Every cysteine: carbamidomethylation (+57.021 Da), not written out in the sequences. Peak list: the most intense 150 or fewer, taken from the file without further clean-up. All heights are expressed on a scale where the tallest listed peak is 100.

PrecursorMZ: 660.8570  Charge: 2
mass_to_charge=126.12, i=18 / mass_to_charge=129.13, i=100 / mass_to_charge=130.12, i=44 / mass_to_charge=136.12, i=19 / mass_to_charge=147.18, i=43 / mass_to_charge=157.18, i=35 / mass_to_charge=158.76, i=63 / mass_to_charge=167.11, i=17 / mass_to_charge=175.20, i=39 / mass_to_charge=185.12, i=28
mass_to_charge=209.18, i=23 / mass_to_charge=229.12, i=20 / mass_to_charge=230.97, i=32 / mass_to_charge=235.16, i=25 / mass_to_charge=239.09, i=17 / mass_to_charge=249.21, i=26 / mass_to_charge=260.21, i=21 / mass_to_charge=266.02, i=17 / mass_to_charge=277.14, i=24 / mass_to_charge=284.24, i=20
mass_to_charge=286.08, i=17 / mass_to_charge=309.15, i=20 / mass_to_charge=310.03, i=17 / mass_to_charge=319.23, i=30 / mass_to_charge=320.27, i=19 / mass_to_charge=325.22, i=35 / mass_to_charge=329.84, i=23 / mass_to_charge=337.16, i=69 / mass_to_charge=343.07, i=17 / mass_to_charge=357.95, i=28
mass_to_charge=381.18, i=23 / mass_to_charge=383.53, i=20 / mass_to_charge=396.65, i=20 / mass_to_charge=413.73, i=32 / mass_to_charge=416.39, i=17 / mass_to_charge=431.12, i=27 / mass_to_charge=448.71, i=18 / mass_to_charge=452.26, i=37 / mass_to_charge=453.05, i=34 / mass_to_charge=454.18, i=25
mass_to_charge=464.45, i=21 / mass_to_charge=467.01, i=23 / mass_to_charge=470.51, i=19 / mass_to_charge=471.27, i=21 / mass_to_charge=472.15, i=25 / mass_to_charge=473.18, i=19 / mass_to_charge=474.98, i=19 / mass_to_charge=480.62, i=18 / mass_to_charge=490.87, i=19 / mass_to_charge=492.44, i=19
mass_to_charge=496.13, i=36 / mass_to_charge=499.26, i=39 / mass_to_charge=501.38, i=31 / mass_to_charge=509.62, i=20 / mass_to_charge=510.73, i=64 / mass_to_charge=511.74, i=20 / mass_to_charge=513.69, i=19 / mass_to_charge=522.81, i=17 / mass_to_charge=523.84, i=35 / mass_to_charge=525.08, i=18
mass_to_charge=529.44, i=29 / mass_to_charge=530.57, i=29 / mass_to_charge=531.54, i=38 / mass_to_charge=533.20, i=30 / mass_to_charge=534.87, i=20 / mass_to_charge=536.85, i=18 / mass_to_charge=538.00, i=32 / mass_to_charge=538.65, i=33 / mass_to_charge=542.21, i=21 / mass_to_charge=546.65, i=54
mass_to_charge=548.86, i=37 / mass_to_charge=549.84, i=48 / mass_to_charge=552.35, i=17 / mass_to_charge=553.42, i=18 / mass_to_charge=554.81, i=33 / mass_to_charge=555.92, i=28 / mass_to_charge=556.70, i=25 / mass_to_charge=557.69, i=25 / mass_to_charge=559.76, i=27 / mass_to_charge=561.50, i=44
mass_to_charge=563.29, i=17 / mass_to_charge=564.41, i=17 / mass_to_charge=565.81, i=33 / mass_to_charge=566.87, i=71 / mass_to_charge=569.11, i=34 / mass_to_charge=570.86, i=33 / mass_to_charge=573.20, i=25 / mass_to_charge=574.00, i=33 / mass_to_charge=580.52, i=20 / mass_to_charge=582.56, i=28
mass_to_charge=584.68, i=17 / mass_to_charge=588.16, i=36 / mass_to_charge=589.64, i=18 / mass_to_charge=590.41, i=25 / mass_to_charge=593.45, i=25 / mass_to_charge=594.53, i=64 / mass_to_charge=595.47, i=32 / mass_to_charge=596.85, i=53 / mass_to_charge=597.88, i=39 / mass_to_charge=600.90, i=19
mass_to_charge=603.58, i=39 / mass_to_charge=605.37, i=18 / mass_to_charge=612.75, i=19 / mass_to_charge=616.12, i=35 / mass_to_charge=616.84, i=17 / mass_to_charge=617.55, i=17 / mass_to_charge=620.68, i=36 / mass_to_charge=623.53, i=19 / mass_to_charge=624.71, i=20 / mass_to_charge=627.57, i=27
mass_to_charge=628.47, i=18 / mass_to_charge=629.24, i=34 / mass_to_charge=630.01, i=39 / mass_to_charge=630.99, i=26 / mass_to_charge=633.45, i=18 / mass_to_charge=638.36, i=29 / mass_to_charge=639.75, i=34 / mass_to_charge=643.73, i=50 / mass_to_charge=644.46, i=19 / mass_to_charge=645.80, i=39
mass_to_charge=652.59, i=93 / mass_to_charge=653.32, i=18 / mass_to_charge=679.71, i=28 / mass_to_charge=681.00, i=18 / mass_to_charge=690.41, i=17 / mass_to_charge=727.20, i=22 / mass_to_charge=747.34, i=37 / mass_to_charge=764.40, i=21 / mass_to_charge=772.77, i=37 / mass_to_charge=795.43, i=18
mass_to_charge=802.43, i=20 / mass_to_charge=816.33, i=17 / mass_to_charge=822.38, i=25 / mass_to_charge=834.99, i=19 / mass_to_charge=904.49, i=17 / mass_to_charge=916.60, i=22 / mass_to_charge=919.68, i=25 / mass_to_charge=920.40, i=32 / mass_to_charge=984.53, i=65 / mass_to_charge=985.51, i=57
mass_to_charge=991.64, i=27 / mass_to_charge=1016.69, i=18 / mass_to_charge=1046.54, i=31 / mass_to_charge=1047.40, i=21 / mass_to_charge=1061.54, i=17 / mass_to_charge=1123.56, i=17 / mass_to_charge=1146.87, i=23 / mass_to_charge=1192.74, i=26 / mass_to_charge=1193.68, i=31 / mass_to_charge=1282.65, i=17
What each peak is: y1 +K = 147.18; y2 +I = 260.21; y5 +PAA = 499.26; y9 = 984.53; y10(2+) +H = 561.50; y11(2+) +A = 596.85; b3 +KAH = 337.16; b7 = 822.38; b10 +PAA = 1061.54; a3 = 309.15
Peptide: KAHPDWSPAAIK (confidence 0.99)
Modifications: none | Formula: C61H93N17O16 | Calculated monoisotopic mass: 1319.6986 Da | Precursor mass error: +0.6 ppm | Matched intensity: 9%

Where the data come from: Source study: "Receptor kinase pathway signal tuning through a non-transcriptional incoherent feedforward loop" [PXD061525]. Species: Arabidopsis thaliana. The study asks how CLE45 peptide signalling through the receptor kinase BAM3 regulates its downstream effector MAKR5 in Arabidopsis vascular development. MAKR5-GFP was immunoprecipitated from wild-type or bam3-2 backgrounds after mock or CLE45 treatment in three experiments (roots, seedlings, VISUAL-assay cotyledons). Interactors and MAKR5 phosphorylation were analysed by LC-MS/MS. The sample: treatment: mock; material: seedlings; time: 2 h treatment; extract: anti-GFP immunoprecipitate, MAKR5 gel band 60-100 kDa. Protease: trypsin. For these measurements the instrument was Orbitrap Fusion. The fragment scans are low resolution (about ±0.5 m/z).